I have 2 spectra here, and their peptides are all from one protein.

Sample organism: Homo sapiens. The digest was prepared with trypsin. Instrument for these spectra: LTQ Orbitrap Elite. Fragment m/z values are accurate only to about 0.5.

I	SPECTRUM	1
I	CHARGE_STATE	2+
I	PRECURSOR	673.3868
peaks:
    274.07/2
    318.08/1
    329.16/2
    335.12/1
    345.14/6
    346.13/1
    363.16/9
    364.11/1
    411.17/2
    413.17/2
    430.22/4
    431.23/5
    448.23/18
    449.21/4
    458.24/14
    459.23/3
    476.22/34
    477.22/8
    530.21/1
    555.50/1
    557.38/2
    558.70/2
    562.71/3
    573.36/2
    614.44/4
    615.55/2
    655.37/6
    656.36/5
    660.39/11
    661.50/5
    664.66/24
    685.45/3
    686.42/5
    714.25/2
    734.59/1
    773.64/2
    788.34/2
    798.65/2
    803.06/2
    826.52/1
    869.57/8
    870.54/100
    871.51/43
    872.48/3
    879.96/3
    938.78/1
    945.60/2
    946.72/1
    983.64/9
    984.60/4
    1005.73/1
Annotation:
mz,ion
660.39,y6
870.54,y8 +PI
983.64,y9 +I
573.36,b6
686.42,b7 +I
458.24,b5-H2O
448.23,a5
363.16,b4 or y3
476.22,b5 or y4
664.66,parent-H2O++
661.50,y6 M+1
871.51,y8 M+1
984.60,y9 M+1
Top candidate: FGSAIPIPSLPDK[Label:2H(4)], 98%

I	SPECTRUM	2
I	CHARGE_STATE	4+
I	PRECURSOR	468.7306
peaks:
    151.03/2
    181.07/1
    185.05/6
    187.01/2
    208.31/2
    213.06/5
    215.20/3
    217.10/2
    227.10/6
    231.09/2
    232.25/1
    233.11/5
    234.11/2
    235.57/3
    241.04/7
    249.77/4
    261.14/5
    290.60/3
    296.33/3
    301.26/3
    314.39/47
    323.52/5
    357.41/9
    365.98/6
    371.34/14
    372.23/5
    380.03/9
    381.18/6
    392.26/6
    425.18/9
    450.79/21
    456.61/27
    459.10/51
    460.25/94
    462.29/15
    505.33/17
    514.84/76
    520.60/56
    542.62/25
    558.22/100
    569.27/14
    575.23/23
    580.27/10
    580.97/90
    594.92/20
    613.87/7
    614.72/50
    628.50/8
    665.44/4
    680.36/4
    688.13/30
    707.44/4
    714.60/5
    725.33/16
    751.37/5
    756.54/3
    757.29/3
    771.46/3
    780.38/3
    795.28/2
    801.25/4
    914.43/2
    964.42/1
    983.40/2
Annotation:
mz,ion
314.39,y2 +YK[Label:2H(4)]
580.27,y4 +HE
983.40,y7 +EC[Carbamidomethyl]N
558.22,y8++ +M
614.72,y9++ +L
688.13,y10++ +F
459.10,y10+++
756.54,y11++ +H
542.62,y12+++ +L
249.77,b4++
380.03,b6++ +FL
520.60,b12+++
425.18,y3-H2O
231.09,b2-NH3
580.97,y13+++ or b9-H2O++
Top candidate: K[Label:2H(4)]DLHFLMEC[Carbamidomethyl]NHEYK[Label:2H(4)], 99%

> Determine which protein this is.
Sorting nexin-9 (SNX9, Q9Y5X1).

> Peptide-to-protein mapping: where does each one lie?
FGSAIPIPSLPDK (301-313), KDLHFLMECNHEYK (484-497).

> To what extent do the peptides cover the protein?
Covered residues: 27/595 (5%).